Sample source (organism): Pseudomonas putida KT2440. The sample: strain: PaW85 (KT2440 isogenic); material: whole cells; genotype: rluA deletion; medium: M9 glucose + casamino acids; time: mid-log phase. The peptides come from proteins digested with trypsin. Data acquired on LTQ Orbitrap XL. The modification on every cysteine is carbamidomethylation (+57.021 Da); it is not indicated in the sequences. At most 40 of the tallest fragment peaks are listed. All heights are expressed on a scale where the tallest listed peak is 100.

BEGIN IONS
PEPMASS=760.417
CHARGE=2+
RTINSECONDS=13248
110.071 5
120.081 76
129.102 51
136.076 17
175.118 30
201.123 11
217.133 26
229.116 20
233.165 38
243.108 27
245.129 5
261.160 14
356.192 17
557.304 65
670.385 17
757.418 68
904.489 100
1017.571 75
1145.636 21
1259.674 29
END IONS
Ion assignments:
Imm-F 120.081
y1 175.118
int SL 201.123
a2 233.165
int NGA 243.108
b2 261.160
int NGAL 356.192
y5 557.304
y6 670.385
y7 757.418
y8 904.489
y9 1017.571
y11 1145.636
y12 1259.674
Interpretation: LFNGALFSLPLGDR (prob. 99%)
Formula: C71H110N18O19
Theoretical neutral mass: 1518.8195 Da
Share of listed intensity explained: 83%
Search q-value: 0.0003
Source protein: Chromosome partitioning protein ParA (PP_0693, Q88Q05)
Location: 420-433
Taxon: Pseudomonas putida
Order not fixed by the main ion series: L1-F2, G4-A5, P10-D13